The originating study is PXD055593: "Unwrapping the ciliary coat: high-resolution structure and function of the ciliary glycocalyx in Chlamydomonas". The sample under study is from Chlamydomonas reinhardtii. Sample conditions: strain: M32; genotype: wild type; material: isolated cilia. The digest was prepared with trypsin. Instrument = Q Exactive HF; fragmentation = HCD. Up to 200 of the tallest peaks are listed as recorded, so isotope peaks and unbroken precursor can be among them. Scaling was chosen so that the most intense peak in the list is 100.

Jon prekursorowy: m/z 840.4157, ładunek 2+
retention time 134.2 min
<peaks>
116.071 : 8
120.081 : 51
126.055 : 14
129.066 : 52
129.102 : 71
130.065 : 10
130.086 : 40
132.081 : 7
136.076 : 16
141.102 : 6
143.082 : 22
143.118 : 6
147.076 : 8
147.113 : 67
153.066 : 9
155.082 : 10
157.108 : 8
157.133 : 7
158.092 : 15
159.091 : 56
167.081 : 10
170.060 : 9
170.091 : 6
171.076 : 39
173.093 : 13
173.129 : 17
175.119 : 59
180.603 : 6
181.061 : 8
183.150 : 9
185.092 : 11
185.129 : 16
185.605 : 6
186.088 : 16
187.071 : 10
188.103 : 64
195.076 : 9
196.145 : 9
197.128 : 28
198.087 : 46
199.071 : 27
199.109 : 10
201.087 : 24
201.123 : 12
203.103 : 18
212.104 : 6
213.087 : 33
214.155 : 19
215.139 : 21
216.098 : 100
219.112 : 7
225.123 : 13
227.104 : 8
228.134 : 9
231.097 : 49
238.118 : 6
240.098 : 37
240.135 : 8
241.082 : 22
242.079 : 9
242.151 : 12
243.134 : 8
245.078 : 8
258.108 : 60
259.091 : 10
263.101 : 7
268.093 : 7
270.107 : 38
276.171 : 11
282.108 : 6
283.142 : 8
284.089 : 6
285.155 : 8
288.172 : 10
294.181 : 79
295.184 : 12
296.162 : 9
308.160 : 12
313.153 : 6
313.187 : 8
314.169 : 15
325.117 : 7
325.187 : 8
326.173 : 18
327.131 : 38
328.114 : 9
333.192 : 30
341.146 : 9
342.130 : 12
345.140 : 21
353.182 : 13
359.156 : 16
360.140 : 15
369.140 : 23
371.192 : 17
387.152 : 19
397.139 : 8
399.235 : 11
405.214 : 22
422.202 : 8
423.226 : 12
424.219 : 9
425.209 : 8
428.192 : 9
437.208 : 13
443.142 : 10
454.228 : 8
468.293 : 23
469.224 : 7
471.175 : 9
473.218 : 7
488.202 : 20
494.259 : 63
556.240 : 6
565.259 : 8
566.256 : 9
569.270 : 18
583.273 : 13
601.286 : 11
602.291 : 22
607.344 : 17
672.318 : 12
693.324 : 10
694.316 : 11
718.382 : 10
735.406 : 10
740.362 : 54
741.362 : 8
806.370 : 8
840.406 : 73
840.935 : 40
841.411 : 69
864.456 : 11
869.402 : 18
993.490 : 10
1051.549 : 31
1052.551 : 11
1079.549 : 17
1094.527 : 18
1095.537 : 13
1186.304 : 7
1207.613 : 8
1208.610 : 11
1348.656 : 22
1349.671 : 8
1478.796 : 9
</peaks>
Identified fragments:
216.098,b2
294.181,y2
840.406,parent^2
129.102,y1-H2O
147.113,y1
188.103,a2
494.259,y4
120.081,immonium F
198.087,b2-H2O
130.086,y1-NH3
327.131,b3-H2O
199.071,b2-NH3
369.140,internal EEQ-H2O
405.214,y3-H2O
345.140,b3
488.202,internal TEEQ
387.152,internal EEQ
1094.527,y9
607.344,y5
371.192,internal EQL
359.156,internal TEQ
360.140,internal TEE
314.169,internal IAE
353.182,internal EQL-H2O
1095.537,y9+i
342.130,internal TEE-H2O
295.184,y2+i
423.226,y3
276.171,y2-H2O
864.456,y7
1208.610,y10+i
993.490,y8
718.382,y6-NH3
735.406,y6
296.162,internal IAE-H2O
341.146,internal TEQ-H2O
424.219,y7-NH3^2
328.114,b3-NH3
313.187,internal QIA
1207.613,y10
Call: NTEQLTEEQIAEFK (confidence 99%)
Calculated mass: 1678.8050 Da
Mass error: +7.1 ppm
Cleavages seen: 12 of 13
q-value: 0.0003
From protein: Calmodulin (P04352)
Location: 4-17
Organism: Chlamydomonas reinhardtii
Termini: one end was not made by the enzyme
Order not fixed by the main ion series: N1-T2